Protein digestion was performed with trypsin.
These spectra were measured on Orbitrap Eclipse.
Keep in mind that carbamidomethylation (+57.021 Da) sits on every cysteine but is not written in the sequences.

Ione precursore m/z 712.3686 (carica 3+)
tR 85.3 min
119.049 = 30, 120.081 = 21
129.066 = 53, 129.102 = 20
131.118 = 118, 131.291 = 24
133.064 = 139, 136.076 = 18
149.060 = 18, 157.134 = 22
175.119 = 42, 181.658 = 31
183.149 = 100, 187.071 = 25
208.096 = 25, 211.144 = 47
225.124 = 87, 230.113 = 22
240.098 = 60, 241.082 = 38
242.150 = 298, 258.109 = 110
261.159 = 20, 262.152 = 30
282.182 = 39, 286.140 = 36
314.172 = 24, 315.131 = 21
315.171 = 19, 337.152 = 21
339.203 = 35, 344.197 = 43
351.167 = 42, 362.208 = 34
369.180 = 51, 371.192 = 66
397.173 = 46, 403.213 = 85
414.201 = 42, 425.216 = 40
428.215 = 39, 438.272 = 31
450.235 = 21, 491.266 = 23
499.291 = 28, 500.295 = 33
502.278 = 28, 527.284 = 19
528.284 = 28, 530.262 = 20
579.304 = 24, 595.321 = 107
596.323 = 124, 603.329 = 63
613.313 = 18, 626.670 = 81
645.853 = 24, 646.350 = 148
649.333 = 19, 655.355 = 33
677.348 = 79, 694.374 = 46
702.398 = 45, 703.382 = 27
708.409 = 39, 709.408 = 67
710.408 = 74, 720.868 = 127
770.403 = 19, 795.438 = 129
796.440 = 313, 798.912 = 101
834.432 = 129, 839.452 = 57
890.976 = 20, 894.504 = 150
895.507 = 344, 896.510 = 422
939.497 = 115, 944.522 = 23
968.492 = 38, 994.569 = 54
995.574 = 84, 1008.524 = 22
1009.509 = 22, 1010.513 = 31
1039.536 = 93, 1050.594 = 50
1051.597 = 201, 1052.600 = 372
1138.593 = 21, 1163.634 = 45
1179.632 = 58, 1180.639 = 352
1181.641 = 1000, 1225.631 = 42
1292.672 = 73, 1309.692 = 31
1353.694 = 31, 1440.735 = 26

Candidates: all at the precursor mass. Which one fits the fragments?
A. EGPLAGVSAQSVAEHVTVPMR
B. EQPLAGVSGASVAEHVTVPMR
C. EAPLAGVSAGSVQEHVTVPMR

Option B. b and y ions that find a matching peak: 15 for A, 21 for B and 9 for C.

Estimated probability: 0.99
Peak assignments:
175.119	y1
230.113	a2
240.098	b2-H2O
241.082	b2-NH3
258.109	b2
337.152	b3-H2O
403.213	y3
450.235	b4-H2O
502.278	y4
603.329	y5
613.313	y11^2+
626.670	y19^3+
677.348	y13^2+
702.398	y6
720.868	y14^2+
770.403	y15^2+
798.912	y16^2+
834.432	y17^2+
839.452	y7
890.976	y18^2+
939.497	y19^2+
968.492	y8
1039.536	y9
1138.593	y10
1225.631	y11
1353.694	y13
1440.735	y14
Looks chimeric with: IQEGVVSLGLYSR (2+, m/z 710.89): b2 242.150, y2 262.152, b3 371.192, y3 425.216, b4 428.215, b5 527.284, y5 595.321, y6 708.409, y7 795.438, y8 894.504, y10 1050.594, y11 1179.632